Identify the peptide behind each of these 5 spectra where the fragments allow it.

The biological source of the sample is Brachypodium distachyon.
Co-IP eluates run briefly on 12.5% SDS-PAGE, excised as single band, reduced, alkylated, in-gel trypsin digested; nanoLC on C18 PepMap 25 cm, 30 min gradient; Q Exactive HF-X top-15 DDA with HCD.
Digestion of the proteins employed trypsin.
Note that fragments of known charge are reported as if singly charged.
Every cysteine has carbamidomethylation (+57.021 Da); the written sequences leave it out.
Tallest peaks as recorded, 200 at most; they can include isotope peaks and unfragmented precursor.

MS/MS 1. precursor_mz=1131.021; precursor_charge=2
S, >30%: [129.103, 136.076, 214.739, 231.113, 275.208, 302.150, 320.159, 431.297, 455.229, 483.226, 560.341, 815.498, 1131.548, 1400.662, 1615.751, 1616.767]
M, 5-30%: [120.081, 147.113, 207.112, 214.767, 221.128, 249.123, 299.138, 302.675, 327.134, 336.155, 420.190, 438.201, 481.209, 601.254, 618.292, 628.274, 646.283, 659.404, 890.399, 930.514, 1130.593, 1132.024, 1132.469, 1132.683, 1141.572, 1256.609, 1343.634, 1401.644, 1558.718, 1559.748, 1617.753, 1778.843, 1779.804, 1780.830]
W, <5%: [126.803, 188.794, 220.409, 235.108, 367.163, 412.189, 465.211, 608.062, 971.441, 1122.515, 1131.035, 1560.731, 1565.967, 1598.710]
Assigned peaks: y1 147.113, y2 275.208, y4 431.297, y5 560.341, y6 659.404, y8 815.498, y9 930.514, y12 1141.572, y13 1256.609, y14 1343.634, y15 1400.662, y17 1558.718, y18 1615.751, y19 1778.843, y20^2 971.441, b2 249.123, b3 320.159, b4 483.226, b5 646.283, y1-H2O 129.103, y18-NH3 1598.710, b2-H2O 231.113, b3-H2O 302.150, b4-H2O 465.211, b5-H2O 628.274, a2 221.128, a4 455.229, a5 618.292, prec-NH3^2 1122.515, int AY-CO 207.112, int AY 235.108, int YY-CO 299.138, int YY 327.134, int TAY 336.155, imm. F 120.081, imm. Y 136.076, y18 iso1 1616.767
Top hit: FTAYYGGTGSDGGD(-h2o)DGVVEGVKK
Estimated confidence: 65%
Alternatives: FTAYYGGTGSD(-h2o)GGDDGVVEGVKK (prob. 15%)
Observed mass: 2260.027 Da

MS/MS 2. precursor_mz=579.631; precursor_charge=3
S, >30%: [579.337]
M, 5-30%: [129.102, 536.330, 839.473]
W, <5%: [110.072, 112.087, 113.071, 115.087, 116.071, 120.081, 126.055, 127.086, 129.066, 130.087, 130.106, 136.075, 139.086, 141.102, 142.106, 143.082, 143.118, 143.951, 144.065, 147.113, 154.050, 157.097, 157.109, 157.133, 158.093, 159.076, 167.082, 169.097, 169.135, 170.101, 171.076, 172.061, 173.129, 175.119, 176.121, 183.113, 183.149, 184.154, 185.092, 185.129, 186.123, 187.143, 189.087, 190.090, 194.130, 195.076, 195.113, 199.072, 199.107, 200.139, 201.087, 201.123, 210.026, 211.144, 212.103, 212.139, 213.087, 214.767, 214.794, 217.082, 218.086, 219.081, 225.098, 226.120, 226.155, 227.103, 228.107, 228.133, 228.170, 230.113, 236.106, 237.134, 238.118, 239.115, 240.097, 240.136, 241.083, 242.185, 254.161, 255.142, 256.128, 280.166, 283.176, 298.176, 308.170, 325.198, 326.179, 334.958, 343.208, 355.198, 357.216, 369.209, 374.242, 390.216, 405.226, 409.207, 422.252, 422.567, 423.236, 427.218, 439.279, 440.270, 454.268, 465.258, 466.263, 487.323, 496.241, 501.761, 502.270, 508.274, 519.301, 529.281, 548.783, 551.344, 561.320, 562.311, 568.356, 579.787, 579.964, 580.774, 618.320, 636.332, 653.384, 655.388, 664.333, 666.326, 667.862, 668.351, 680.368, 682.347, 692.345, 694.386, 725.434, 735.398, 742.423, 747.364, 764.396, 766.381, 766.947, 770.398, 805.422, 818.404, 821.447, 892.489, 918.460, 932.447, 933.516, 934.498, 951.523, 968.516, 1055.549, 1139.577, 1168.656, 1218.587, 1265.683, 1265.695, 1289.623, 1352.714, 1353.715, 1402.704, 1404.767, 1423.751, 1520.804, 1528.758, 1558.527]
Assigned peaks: y1 175.119, y5 568.356, y6 655.388, y7 742.423, y8 839.473, y9 968.516, y10 1055.549, y12 1265.683, y13 1352.714, y14 1423.751, y15 1520.804, b2 217.082, b7 682.347, y1-H2O 157.109, y1-NH3 158.093, y13-H2O^2 667.862, y13-NH3^2 668.351, b2-H2O 199.072, b7-H2O 664.333, a2 189.087, int PAS-H2O 238.118, int PAS 256.128, int SPI-H2O 280.166, int SPI 298.176, int PISE 427.218, int PASPI 466.263, imm. R-NH3 112.087, y1 iso1 176.121, a2 iso1 190.090, b2 iso1 218.086, y13 iso1 1353.715
Top hit: SEPASPISEPSSPS(-h2o)KVR
Estimated confidence: 80%
Observed mass: 1735.871 Da

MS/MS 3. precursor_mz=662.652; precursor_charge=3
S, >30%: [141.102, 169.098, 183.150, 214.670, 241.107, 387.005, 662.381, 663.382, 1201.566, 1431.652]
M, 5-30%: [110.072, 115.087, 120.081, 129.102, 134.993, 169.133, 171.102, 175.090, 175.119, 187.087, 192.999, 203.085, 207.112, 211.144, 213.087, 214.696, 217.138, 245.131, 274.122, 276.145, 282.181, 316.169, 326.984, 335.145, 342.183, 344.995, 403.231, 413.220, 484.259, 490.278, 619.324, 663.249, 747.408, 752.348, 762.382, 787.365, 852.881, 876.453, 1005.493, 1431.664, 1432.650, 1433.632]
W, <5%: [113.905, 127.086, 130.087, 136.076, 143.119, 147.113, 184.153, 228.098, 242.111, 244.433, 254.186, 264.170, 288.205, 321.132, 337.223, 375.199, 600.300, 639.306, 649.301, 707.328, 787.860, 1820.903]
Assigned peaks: -
Top hit: unassigned
Observed mass: 1984.934 Da

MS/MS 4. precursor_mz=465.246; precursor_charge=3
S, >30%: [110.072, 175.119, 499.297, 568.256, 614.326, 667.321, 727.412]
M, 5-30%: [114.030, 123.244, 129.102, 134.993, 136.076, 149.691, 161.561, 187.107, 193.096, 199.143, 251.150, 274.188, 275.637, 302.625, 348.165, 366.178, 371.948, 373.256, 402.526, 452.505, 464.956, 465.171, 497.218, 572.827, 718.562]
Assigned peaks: y1 175.119, y2 274.188, y3 373.256, y5 499.297, y6 614.326, y7 727.412, b2 251.150, b3 366.178, b4 497.218, b5 568.256, b6 667.321, b3-H2O 348.165, int VV 199.143, imm. H 110.072
Top hit: HLDMAVLDGS(-h2o)VVR
Estimated confidence: 85%
Modified residues: dehydration on S10 | Molecular formula: C60H100N18O18S | Theoretical neutral mass: 1392.7184 Da | Share of listed intensity explained: 77% | Observed mass: 1392.716 Da

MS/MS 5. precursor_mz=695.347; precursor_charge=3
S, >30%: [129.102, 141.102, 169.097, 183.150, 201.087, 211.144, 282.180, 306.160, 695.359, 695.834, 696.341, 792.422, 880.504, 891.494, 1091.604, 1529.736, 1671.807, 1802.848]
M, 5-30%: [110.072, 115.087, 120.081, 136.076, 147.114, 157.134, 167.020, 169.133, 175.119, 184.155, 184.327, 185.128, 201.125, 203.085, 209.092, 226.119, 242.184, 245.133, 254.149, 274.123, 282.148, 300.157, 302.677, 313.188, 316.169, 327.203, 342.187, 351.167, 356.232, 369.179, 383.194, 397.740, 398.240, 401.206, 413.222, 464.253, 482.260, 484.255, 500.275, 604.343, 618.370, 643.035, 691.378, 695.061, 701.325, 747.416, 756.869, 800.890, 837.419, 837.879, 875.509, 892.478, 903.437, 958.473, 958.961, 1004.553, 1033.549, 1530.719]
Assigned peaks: y1 147.114, y5 618.370, y6 747.416, y7 875.509, y8 1004.553, y12 1529.736, y13^2 800.890, y14 1671.807, y15 1802.848, y16^2 958.473, b2 169.097, b3 282.180, b4 413.222, b5 484.255, y1-H2O 129.102, a2 141.102, int MAA 274.123, int LMA 316.169
Top hit: APLMAAPD(-h2o)W(ox)EEKEMALRK
Estimated confidence: 30%
Alternatives: APLMAAP(ox)D(-h2o)WEEKEMALRK (prob. 10%)
Observed mass: 2083.019 Da